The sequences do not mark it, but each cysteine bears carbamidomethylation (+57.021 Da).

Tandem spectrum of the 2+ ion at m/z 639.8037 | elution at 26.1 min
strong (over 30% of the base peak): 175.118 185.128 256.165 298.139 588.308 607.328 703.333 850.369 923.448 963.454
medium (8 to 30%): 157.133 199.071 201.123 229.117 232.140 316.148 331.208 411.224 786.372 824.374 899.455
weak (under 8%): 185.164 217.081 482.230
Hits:
1. ESVIM[Oxidation]DGAEVGR (prob. 0.50)
2. ESVLM[Oxidation]DGAEVGR (prob. 0.50)
These differ only by I and L, which have the same mass.
Peak annotations under the best match:
175.118,y1
232.140,y2
331.208,y3
588.308,y6
703.333,y7
850.369,y8
963.454,y9
482.230,y9 2+
217.081,b2
316.148,b3
786.372,y8-CH4SO
899.455,y9-CH4SO
199.071,b2-H2O
298.139,b3-H2O
411.224,b4-H2O
201.123,internal-EV-CO
229.117,internal-EV

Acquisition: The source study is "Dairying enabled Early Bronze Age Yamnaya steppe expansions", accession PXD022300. Protease: trypsin. Mass spectrometer used: Q Exactive HF.